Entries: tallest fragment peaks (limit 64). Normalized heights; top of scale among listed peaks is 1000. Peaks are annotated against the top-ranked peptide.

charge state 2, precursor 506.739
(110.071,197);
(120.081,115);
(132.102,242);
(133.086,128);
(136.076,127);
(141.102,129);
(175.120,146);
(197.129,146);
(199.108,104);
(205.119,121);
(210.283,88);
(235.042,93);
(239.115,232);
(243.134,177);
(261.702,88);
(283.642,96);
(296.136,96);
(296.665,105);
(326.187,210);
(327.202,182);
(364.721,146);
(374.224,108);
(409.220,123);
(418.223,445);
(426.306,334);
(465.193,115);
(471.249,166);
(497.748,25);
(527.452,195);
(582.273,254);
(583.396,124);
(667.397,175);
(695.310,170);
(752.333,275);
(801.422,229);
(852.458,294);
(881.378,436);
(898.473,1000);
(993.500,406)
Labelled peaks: 110.071 -> H immonium; 132.102 -> y1; 239.115 -> b2; 243.134 -> y2-18; 296.136 -> b3; 409.220 -> b4; 695.310 -> b7; 752.333 -> b8; 881.378 -> b9
Best candidate: THGIDGNGEL (0.99)
Modified residues: none | Intensity explained: 25% | Bond coverage: 6 of 9 | Protein match: Calmodulin-like protein 4 (CALML4, Q96GE6) | Protein positions: 98-107 | Species: Homo sapiens | Neutral mass: 1011.463 Da | Order not shown by the fragments: T1-H2, D5-N7

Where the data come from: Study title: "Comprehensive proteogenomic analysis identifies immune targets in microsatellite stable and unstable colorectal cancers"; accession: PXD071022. The sample under study is from Homo sapiens. Recorded for this sample: material: primary tumor tissue (colon); clinical group: colorectal adenocarcinoma; extract: HLA class I peptides (W6/32 immunoprecipitation). Protease: none. Note that the instrument was Orbitrap Ascend.